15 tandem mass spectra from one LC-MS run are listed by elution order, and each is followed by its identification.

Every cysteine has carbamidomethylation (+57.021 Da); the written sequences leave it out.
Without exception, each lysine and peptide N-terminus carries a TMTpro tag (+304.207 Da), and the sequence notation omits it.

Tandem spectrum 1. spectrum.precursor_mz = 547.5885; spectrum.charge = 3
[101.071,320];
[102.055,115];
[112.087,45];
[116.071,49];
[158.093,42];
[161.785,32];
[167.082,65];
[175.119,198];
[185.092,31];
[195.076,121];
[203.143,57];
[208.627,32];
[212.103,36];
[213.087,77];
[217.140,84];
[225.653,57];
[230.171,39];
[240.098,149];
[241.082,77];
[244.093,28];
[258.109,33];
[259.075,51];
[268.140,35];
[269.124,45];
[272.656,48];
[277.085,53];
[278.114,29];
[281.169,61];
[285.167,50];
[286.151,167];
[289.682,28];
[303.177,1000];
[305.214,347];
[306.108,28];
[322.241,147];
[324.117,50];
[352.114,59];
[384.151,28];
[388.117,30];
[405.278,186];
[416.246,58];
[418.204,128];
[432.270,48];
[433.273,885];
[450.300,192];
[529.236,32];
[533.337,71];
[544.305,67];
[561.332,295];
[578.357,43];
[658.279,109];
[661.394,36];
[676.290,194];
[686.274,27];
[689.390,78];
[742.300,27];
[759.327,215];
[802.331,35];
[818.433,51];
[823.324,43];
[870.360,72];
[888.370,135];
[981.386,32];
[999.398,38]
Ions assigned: 175.119 y1; 303.177 y2; 418.204 y3; 676.290 y5; 823.324 y6; 433.273 b1; 561.332 b2; 689.390 b3; 818.433 b4; 158.093 y1-NH3; 285.167 y2-H2O; 286.151 y2-NH3; 529.236 y4-H2O; 658.279 y5-H2O; 759.327 y6-CH4SO; 888.370 y7-CH4SO; 544.305 b2-NH3; 405.278 a1; 533.337 a2; 661.394 a3; 240.098 internal QE-H2O; 244.093 internal DQ; 258.109 internal QE; 259.075 internal EM[+15.9949]-H2O; 277.085 internal EM[+15.9949]; 101.071 Imm-Q; 102.055 Imm-E; 112.087 Imm-R-NH3; 305.214 cleaved tag
Peptide matches:
- QQQEM[+15.9949]EEDQR (0.99)
Theoretical neutral mass: 1639.7433 Da
Cleavages seen: 8 of 9
Order not fixed by the main ion series: none

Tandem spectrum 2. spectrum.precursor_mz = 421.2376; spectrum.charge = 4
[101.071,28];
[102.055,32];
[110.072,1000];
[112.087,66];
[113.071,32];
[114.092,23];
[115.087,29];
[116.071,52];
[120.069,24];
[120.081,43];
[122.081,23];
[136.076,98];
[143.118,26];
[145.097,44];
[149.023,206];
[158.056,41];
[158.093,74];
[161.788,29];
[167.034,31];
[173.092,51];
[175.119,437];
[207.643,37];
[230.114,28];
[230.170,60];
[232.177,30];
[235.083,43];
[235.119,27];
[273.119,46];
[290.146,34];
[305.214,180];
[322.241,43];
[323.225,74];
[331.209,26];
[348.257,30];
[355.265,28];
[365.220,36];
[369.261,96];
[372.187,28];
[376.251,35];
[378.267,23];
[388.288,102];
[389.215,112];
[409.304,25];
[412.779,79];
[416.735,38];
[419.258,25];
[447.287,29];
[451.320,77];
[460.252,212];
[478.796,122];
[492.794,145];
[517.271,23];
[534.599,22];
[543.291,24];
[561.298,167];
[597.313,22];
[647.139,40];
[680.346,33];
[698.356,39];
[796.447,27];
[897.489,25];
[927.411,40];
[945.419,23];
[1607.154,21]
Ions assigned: 175.119 y1; 290.146 y2; 389.215 y3; 460.252 y4; 561.298 y5; 698.356 y6; 945.419 y8; 369.261 b1(2+); 412.779 b2(2+); 492.794 b3(2+); 158.093 y1-NH3; 273.119 y2-NH3; 372.187 y3-NH3; 543.291 y5-H2O; 680.346 y6-H2O; 927.411 y8-H2O; 416.735 parent-H2O(4+); 145.097 internal TA-CO; 173.092 internal TA; 110.072 Imm-H; 112.087 Imm-R-NH3; 305.214 cleaved tag
Peptide matches:
- KSCHTAVDR (0.99)
Theoretical neutral mass: 1680.9227 Da
Cleavages seen: 8 of 8
Order not fixed by the main ion series: none

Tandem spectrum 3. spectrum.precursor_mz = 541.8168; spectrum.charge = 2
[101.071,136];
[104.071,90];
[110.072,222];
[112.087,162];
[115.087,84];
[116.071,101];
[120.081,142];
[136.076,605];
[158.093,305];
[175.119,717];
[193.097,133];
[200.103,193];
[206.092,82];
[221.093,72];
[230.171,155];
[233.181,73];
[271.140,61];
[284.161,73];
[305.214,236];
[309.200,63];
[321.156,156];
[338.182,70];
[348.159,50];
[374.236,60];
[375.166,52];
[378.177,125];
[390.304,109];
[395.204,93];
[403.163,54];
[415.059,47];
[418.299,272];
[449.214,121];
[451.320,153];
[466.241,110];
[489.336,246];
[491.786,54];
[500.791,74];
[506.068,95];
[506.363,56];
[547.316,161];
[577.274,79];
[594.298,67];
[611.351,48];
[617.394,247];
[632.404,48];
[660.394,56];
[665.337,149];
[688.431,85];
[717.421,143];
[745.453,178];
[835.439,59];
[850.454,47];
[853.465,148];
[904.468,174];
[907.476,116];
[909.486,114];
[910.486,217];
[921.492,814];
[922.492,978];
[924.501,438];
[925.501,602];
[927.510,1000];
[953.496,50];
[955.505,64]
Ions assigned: 175.119 y1; 338.182 y2; 395.204 y3; 466.241 y4; 594.298 y5; 665.337 y6; 418.299 b1; 489.336 b2; 617.394 b3; 688.431 b4; 745.453 b5; 158.093 y1-NH3; 321.156 y2-NH3; 378.177 y3-NH3; 449.214 y4-NH3; 577.274 y5-NH3; 390.304 a1; 271.140 internal AQA; 101.071 Imm-Q; 112.087 Imm-R-NH3; 136.076 Imm-Y; 305.214 cleaved tag
Peptide matches:
- LAQAGYR (0.99)
Theoretical neutral mass: 1081.6205 Da
Cleavages seen: 6 of 6
Order not fixed by the main ion series: none

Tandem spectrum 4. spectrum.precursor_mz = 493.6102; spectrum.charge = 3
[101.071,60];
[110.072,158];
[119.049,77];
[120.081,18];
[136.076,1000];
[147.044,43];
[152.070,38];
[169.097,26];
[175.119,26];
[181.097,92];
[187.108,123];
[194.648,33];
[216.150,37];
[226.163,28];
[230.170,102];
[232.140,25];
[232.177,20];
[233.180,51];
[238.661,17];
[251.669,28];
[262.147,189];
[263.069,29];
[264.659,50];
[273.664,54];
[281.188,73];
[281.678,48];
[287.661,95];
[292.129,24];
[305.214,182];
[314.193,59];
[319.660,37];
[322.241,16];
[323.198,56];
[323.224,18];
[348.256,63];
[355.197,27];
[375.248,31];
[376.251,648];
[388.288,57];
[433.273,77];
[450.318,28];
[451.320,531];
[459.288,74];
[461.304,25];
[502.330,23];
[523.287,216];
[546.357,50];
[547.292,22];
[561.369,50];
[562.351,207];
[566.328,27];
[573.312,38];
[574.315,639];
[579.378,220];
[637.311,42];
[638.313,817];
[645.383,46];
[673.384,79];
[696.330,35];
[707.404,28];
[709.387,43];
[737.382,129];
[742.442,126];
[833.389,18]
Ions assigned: 451.320 y1; 226.163 y1(2+); 579.378 y2; 742.442 y3; 376.251 b1; 523.287 b2; 638.313 b3; 737.382 b4; 561.369 y2-H2O; 562.351 y2-NH3; 281.678 y2-NH3(2+); 459.288 b2-CH4SO; 574.315 b3-CH4SO; 673.384 b4-CH4SO; 348.256 a1; 709.387 a4; 263.069 internal M[+15.9949]D; 292.129 internal YQ; 101.071 Imm-Q; 136.076 Imm-Y; 305.214 cleaved tag
Peptide matches:
- AM[+15.9949]DVYQK (0.99)
Theoretical neutral mass: 1477.8096 Da
Cleavages seen: 6 of 6
Order not fixed by the main ion series: none

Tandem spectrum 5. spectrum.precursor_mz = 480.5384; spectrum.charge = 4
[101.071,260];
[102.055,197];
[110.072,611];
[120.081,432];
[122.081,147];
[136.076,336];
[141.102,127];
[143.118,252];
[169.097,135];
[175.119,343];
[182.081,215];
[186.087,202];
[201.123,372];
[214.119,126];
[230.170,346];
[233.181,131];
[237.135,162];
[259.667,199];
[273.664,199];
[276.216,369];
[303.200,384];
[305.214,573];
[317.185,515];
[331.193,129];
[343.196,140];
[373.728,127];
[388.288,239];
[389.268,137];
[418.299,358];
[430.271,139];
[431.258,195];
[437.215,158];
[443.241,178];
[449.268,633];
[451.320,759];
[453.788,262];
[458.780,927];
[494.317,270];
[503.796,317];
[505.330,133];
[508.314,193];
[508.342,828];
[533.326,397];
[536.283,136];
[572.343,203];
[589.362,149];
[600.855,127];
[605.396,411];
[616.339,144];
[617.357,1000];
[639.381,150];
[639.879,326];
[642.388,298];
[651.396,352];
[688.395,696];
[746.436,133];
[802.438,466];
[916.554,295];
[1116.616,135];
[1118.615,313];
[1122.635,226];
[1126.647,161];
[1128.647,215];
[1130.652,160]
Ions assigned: 451.320 y1; 508.342 y2; 605.396 y3; 303.200 y3(2+); 317.185 b3(2+); 373.728 b4(2+); 430.271 b5(2+); 916.554 b6; 458.780 b6(2+); 508.314 b7(2+); 572.343 b8(2+); 600.855 b9(2+); 616.339 b3-NH3; 1126.647 b8-NH3; 101.071 Imm-Q; 305.214 cleaved tag
Peptide matches:
- RGDIIGVQGNPGK (0.99)
Theoretical neutral mass: 1918.1245 Da
Cleavages seen: 10 of 12
Order not fixed by the main ion series: R1-D3

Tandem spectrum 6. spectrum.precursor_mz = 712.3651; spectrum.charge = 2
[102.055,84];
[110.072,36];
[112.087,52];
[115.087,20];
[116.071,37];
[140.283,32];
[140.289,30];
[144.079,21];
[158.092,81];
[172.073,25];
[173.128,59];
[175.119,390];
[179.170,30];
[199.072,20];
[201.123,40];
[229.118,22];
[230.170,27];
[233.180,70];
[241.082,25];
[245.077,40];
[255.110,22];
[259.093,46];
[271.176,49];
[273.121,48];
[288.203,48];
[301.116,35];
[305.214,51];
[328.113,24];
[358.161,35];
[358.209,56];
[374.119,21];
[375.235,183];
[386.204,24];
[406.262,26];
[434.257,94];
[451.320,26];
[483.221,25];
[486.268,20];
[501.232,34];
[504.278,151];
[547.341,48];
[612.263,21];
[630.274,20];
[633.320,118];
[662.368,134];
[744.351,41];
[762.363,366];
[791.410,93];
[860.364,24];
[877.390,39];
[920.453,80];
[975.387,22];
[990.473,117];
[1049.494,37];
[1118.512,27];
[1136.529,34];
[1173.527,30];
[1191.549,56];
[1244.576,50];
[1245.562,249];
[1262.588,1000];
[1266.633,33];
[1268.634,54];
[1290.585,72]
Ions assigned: 175.119 y1; 288.203 y2; 375.235 y3; 504.278 y4; 633.320 y5; 762.363 y6; 877.390 y7; 990.473 y8; 434.257 b1; 547.341 b2; 662.368 b3; 791.410 b4; 920.453 b5; 1049.494 b6; 1136.529 b7; 158.092 y1-NH3; 271.176 y2-NH3; 358.209 y3-NH3; 486.268 y4-H2O; 744.351 y6-H2O; 860.364 y7-NH3; 1118.512 b7-H2O; 406.262 a1; 173.128 internal SI-CO; 201.123 internal SI; 229.118 internal LD; 241.082 internal EE-H2O; 245.077 internal DE; 259.093 internal EE; 358.161 internal LDE; 374.119 internal DEE; 102.055 Imm-E; 112.087 Imm-R-NH3; 305.214 cleaved tag
Peptide matches:
- ELDEEESIR (0.99)
Theoretical neutral mass: 1422.7163 Da
Cleavages seen: 8 of 8
Order not fixed by the main ion series: none

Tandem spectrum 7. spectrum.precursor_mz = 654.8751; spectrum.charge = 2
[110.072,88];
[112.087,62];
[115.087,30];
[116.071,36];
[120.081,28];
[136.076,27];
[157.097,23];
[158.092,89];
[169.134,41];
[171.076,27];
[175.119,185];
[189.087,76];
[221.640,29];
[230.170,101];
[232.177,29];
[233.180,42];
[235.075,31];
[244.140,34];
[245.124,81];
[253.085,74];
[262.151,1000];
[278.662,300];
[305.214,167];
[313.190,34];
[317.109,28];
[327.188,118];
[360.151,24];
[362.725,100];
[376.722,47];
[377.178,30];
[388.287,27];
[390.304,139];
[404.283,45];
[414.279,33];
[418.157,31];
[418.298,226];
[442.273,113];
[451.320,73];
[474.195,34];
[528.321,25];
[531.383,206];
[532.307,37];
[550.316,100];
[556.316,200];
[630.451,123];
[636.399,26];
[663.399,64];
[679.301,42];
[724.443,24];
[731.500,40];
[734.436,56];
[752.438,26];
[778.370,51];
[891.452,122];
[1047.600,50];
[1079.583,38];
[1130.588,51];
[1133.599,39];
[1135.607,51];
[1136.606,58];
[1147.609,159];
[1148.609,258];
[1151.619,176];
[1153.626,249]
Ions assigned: 175.119 y1; 262.151 y2; 377.178 y3; 679.301 y6; 778.370 y7; 891.452 y8; 418.298 b1; 531.383 b2; 630.451 b3; 731.500 b4; 1047.600 b7; 158.092 y1-NH3; 244.140 y2-H2O; 245.124 y2-NH3; 360.151 y3-NH3; 474.195 y4-NH3; 390.304 a1; 171.076 internal TS-H2O; 189.087 internal TS; 317.109 internal SND; 418.157 internal TSND; 112.087 Imm-R-NH3; 305.214 cleaved tag
Peptide matches:
- ILVTSNDSR (0.99)
Theoretical neutral mass: 1307.7370 Da
Cleavages seen: 7 of 8
Order not fixed by the main ion series: S5-N6

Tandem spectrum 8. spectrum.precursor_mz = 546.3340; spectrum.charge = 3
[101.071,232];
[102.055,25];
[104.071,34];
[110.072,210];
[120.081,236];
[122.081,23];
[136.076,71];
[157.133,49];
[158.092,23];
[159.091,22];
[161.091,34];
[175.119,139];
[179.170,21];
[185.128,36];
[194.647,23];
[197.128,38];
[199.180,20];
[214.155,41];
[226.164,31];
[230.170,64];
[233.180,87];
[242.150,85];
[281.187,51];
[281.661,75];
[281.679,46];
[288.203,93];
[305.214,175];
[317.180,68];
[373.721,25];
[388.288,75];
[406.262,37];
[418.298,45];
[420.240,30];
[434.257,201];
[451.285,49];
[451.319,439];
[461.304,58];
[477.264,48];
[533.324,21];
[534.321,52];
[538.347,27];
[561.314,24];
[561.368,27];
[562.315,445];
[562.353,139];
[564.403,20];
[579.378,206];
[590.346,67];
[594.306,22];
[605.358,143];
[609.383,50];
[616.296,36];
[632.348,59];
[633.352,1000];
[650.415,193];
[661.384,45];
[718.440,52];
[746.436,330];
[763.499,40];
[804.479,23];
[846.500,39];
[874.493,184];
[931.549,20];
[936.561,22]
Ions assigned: 451.319 y1; 226.164 y1(2+); 579.378 y2; 650.415 y3; 763.499 y4; 538.347 y7(2+); 434.257 b1; 562.315 b2; 633.352 b3; 746.436 b4; 874.493 b5; 561.368 y2-H2O; 562.353 y2-NH3; 281.679 y2-NH3(2+); 406.262 a1; 534.321 a2; 605.358 a3; 718.440 a4; 846.500 a5; 157.133 internal AL-CO; 185.128 internal AL; 214.155 internal LQ-CO; 242.150 internal LQ; 101.071 Imm-Q; 102.055 Imm-E; 305.214 cleaved tag
Peptide matches:
- EQALQLAQK (0.99)
Theoretical neutral mass: 1635.9805 Da
Cleavages seen: 8 of 8
Order not fixed by the main ion series: none

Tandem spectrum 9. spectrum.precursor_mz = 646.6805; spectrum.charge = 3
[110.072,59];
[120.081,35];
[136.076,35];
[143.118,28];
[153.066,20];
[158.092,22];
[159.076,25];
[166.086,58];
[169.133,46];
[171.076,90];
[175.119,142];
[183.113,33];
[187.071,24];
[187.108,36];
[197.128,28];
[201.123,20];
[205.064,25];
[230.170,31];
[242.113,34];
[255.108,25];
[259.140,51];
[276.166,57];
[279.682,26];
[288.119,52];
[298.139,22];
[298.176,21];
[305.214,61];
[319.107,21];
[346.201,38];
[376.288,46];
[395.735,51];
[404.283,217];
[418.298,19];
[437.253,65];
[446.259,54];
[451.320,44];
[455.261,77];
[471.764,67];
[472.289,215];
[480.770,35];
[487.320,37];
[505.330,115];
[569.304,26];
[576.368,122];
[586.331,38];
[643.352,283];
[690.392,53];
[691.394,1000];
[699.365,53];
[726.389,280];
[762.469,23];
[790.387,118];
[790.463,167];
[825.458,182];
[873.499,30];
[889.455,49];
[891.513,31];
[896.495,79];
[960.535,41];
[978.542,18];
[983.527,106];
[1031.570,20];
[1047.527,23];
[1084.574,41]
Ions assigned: 175.119 y1; 276.166 y2; 472.289 y4; 586.331 y5; 643.352 y6; 790.387 y7; 889.455 y8; 1047.527 y10; 404.283 b1; 505.330 b2; 576.368 b3; 691.394 b4; 790.463 b5; 891.513 b6; 978.542 b7; 158.092 y1-NH3; 259.140 y2-NH3; 455.261 y4-NH3; 569.304 y5-NH3; 726.389 y7-CH4SO; 825.458 y8-CH4SO; 896.495 y9-CH4SO; 983.527 y10-CH4SO; 1084.574 y11-CH4SO; 487.320 b2-H2O; 873.499 b6-H2O; 960.535 b7-H2O; 1031.570 b8-H2O; 376.288 a1; 762.469 a5; 159.076 internal SA; 169.133 internal PV-CO; 183.113 internal VT-H2O; 187.071 internal AD; 197.128 internal PV; 201.123 internal VT; 205.064 internal M[+15.9949]G; 288.119 internal TAD; 298.176 internal PVT; 319.107 internal M[+15.9949]GN; 305.214 cleaved tag
Peptide matches:
- VTADVTSAVM[+15.9949]GNPVTR (0.99)
Theoretical neutral mass: 1937.0213 Da
Cleavages seen: 14 of 15
Order not fixed by the main ion series: P13-V14

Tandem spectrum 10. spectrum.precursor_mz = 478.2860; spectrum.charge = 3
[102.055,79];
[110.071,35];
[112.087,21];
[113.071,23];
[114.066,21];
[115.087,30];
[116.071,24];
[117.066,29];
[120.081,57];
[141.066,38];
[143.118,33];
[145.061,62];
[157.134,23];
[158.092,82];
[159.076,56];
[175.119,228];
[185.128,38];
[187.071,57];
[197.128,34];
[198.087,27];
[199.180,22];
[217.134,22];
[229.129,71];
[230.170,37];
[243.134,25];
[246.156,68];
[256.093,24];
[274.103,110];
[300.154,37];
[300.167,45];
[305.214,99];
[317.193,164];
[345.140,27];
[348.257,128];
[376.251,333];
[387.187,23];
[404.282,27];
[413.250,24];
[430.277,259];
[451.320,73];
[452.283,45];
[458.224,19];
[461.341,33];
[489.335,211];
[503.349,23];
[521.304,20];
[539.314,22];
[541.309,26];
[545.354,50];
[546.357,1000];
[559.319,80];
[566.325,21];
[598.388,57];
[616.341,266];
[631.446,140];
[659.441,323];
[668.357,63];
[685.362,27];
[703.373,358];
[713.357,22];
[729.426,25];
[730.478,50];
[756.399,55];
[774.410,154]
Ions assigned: 175.119 y1; 246.156 y2; 317.193 y3; 430.277 y4; 559.319 y5; 616.341 y6; 703.373 y7; 774.410 y8; 376.251 b1; 489.335 b2; 546.357 b3; 659.441 b4; 730.478 b5; 158.092 y1-NH3; 229.129 y2-NH3; 300.167 y3-NH3; 413.250 y4-NH3; 541.309 y5-H2O; 685.362 y7-H2O; 756.399 y8-H2O; 348.257 a1; 461.341 a2; 631.446 a4; 117.066 internal SG-CO; 141.066 internal AS-H2O; 145.061 internal SG; 157.134 internal LA-CO; 159.076 internal AS; 185.128 internal LA; 187.071 internal GE; 243.134 internal EL; 256.093 internal SGE-H2O; 274.103 internal SGE; 300.154 internal GEL; 345.140 internal ASGE; 387.187 internal SGEL; 102.055 Imm-E; 112.087 Imm-R-NH3; 305.214 cleaved tag
Peptide matches:
- ALGLASGELAAR (0.99)
Theoretical neutral mass: 1431.8370 Da
Cleavages seen: 11 of 11
Order not fixed by the main ion series: none

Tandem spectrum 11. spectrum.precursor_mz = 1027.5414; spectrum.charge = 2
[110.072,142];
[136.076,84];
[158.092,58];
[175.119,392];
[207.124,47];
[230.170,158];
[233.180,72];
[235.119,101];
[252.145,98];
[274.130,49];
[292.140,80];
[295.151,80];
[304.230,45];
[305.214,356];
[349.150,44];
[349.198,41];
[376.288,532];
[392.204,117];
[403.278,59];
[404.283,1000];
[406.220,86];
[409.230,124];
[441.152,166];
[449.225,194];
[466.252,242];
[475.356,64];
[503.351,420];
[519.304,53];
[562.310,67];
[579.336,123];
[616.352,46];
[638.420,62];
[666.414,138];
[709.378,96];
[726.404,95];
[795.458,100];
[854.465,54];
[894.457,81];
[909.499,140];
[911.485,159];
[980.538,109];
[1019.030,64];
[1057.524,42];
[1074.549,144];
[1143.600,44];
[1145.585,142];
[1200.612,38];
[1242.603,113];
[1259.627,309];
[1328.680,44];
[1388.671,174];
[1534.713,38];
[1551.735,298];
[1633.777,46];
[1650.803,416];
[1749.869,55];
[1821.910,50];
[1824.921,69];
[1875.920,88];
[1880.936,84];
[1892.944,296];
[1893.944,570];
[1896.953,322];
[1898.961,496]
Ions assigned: 175.119 y1; 409.230 y3; 466.252 y4; 579.336 y5; 726.404 y6; 854.465 y7; 911.485 y8; 1074.549 y9; 1145.585 y10; 1259.627 y11; 1388.671 y12; 1551.735 y13; 1650.803 y14; 404.283 b1; 503.351 b2; 666.414 b3; 795.458 b4; 909.499 b5; 980.538 b6; 1143.600 b7; 1200.612 b8; 1328.680 b9; 158.092 y1-NH3; 295.151 y2-NH3; 392.204 y3-NH3; 449.225 y4-NH3; 562.310 y5-NH3; 709.378 y6-NH3; 894.457 y8-NH3; 1057.524 y9-NH3; 1242.603 y11-NH3; 1534.713 y13-NH3; 1633.777 y14-NH3; 376.288 a1; 475.356 a2; 638.420 a3; 1019.030 parent-NH3(2+); 207.124 internal PH-CO; 235.119 internal PH; 292.140 internal GPH; 349.150 internal NAY; 110.072 Imm-H; 136.076 Imm-Y; 305.214 cleaved tag
Peptide matches:
- VVYENAYGQFIGPHR (0.99)
Theoretical neutral mass: 2053.0706 Da
Cleavages seen: 13 of 14
Order not fixed by the main ion series: P13-H14

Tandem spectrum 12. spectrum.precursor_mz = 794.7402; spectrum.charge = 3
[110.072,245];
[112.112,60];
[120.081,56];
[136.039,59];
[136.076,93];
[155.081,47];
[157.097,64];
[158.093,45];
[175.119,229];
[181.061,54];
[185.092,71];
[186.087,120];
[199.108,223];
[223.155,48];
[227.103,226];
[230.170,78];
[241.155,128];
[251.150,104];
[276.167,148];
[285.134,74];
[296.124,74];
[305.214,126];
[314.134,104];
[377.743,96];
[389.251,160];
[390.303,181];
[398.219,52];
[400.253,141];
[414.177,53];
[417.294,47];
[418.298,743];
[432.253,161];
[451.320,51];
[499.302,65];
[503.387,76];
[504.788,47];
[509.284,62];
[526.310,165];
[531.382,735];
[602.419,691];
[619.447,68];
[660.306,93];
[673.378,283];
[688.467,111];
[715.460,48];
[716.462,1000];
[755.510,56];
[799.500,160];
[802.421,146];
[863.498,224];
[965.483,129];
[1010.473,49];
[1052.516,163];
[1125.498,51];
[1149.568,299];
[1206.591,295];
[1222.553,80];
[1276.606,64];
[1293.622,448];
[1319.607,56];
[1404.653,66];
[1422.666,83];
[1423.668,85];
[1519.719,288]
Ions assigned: 175.119 y1; 276.167 y2; 389.251 y3; 526.310 y4; 673.378 y5; 802.421 y6; 965.483 y7; 1052.516 y8; 1149.568 y9; 1206.591 y10; 1293.622 y11; 1422.666 y12; 1519.719 y13; 418.298 b1; 531.382 b2; 602.419 b3; 716.462 b4; 863.498 b5; 158.093 y1-NH3; 509.284 y4-NH3; 1276.606 y11-NH3; 1404.653 y12-H2O; 799.500 b5-CH4SO; 390.303 a1; 503.387 a2; 688.467 a4; 155.081 internal GP; 157.097 internal PS-CO; 185.092 internal PS; 186.087 internal AN; 199.108 internal PE-CO; 223.155 internal HL-CO; 227.103 internal PE; 251.150 internal HL; 285.134 internal FH; 296.124 internal PES-H2O; 314.134 internal PES; 398.219 internal FHL; 414.177 internal EFH; 110.072 Imm-H; 120.081 Imm-F; 136.076 Imm-Y; 305.214 cleaved tag; 1423.668 y12 isotope
Peptide matches:
- LIANM[+15.9949]PESGPSYEFHLTR (0.99)
Theoretical neutral mass: 2381.2010 Da
Cleavages seen: 17 of 17
Order not fixed by the main ion series: none

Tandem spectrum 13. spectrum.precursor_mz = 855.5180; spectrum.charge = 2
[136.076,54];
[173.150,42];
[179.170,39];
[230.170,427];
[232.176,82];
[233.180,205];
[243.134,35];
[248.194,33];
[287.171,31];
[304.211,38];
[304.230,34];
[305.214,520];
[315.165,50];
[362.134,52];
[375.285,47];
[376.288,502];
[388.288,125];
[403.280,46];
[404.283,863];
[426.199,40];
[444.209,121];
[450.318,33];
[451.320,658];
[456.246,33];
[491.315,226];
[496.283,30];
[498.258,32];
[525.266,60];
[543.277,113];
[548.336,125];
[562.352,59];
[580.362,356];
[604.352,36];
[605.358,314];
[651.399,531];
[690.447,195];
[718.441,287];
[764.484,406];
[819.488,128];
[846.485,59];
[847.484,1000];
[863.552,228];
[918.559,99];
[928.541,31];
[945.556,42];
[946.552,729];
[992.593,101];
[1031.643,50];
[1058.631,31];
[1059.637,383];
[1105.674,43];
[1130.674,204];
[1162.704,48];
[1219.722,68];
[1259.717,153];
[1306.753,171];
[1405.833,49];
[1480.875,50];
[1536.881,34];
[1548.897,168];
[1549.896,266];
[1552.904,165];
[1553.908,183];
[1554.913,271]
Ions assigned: 451.320 y1; 580.362 y2; 651.399 y3; 764.484 y4; 863.552 y5; 992.593 y6; 1105.674 y7; 1162.704 y8; 1219.722 y9; 1306.753 y10; 404.283 b1; 491.315 b2; 548.336 b3; 605.358 b4; 718.441 b5; 847.484 b6; 946.552 b7; 1059.637 b8; 1130.674 b9; 1259.717 b10; 562.352 y2-H2O; 928.541 b7-H2O; 376.288 a1; 690.447 a5; 819.488 a6; 918.559 a7; 1031.643 a8; 243.134 internal LE; 315.165 internal SGGL; 305.214 cleaved tag
Peptide matches:
- VSGGLEVLAEK (0.99)
Theoretical neutral mass: 1709.0220 Da
Cleavages seen: 10 of 10
Order not fixed by the main ion series: none

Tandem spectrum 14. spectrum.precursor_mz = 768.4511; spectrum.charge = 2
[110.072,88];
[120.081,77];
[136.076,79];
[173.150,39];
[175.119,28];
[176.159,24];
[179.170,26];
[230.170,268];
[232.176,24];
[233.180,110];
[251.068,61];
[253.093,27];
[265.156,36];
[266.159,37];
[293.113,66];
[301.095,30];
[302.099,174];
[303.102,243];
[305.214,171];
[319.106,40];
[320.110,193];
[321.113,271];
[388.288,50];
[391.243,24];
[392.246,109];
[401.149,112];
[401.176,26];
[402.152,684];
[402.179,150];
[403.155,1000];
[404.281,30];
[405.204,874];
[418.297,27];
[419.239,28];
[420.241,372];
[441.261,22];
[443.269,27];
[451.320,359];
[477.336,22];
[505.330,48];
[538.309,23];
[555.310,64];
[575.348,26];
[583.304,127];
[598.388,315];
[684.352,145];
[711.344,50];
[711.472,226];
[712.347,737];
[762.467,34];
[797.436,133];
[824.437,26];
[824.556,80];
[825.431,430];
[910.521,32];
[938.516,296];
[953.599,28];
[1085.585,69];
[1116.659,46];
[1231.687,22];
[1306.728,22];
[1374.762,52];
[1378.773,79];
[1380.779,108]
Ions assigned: 451.320 y1; 598.388 y2; 711.472 y3; 824.556 y4; 953.599 y5; 1116.659 y6; 420.241 b1; 583.304 b2; 712.347 b3; 825.431 b4; 938.516 b5; 1085.585 b6; 392.246 a1; 555.310 a2; 684.352 a3; 797.436 a4; 910.521 a5; 120.081 Imm-F; 136.076 Imm-Y; 305.214 cleaved tag
Peptide matches:
- DYEILFK (0.99)
Theoretical neutral mass: 1534.8892 Da
Cleavages seen: 6 of 6
Order not fixed by the main ion series: none

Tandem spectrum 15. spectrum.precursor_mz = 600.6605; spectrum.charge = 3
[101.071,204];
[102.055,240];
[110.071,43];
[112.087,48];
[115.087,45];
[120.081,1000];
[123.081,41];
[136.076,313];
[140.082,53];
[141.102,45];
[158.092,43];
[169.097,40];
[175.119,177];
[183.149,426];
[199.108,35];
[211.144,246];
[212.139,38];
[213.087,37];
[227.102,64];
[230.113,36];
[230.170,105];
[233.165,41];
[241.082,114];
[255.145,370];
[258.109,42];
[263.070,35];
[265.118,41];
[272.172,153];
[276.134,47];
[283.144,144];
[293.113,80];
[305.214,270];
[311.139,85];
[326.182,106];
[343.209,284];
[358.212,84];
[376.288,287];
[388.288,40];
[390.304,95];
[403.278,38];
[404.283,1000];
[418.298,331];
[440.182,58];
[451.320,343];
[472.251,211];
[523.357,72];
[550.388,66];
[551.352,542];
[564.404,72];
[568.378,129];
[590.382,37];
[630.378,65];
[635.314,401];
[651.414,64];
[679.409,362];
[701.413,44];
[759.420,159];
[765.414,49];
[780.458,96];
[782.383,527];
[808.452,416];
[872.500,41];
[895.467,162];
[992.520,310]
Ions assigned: 175.119 y1; 272.172 y2; 343.209 y3; 472.251 y4; 635.314 y5; 782.383 y6; 895.467 y7; 992.520 y8; 404.283 b1; 551.352 b2; 679.409 b3; 808.452 b4; 158.092 y1-NH3; 255.145 y2-NH3; 326.182 y3-NH3; 376.288 a1; 523.357 a2; 651.414 a3; 780.458 a4; 141.102 internal AP-CO; 169.097 internal AP; 183.149 internal PL-CO; 199.108 internal EP-CO; 211.144 internal PL; 227.102 internal EP; 230.113 internal QE-CO; 258.109 internal QE; 265.118 internal YE-CO; 276.134 internal FQ; 283.144 internal FY-CO; 293.113 internal YE; 311.139 internal FY; 358.212 internal PLF; 440.182 internal FYE; 101.071 Imm-Q; 102.055 Imm-E; 112.087 Imm-R-NH3; 120.081 Imm-F; 136.076 Imm-Y; 305.214 cleaved tag
Peptide matches:
- VFQEPLFYEAPR (0.99)
Theoretical neutral mass: 1798.9579 Da
Cleavages seen: 11 of 11
Order not fixed by the main ion series: none

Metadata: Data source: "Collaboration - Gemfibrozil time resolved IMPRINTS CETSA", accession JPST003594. The sample was prepared from Homo sapiens. Sample details: strain: PC3; fraction: 12. Proteolysis was carried out with trypsin. Peptides were fragmented with HCD and the spectra were recorded on Q Exactive.